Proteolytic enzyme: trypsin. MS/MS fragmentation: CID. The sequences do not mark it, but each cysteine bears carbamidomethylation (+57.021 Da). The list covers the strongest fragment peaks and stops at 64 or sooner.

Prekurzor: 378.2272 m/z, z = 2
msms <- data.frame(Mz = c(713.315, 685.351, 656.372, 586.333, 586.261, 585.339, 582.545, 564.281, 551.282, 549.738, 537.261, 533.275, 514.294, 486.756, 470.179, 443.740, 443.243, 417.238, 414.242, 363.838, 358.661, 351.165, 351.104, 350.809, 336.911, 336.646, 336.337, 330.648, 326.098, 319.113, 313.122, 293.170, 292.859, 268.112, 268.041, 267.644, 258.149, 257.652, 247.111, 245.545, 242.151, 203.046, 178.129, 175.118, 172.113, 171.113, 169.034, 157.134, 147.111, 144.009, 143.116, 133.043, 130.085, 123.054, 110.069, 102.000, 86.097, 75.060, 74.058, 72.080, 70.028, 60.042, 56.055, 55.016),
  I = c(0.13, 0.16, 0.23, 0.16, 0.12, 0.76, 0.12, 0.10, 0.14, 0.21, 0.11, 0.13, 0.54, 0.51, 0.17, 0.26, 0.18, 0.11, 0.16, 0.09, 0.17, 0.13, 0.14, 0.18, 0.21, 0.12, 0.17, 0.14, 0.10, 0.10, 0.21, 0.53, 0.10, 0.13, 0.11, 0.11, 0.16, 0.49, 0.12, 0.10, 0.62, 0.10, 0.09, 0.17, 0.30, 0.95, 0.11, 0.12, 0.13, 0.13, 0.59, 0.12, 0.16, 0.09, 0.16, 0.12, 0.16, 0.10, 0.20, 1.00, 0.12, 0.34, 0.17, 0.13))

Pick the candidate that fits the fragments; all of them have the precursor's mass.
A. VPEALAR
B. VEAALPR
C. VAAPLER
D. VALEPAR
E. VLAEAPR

Option C.

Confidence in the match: strong
Explained peaks:
- immonium V, 72.080
- b2, 171.113
- y5, 585.339
- b3, 242.151
- a2, 143.116
- y4, 514.294
- y5^2+, 293.170
- y4^2+, 257.652
- y6, 656.372
- y1, 175.118
- immonium L/I, 86.097
- y3, 417.238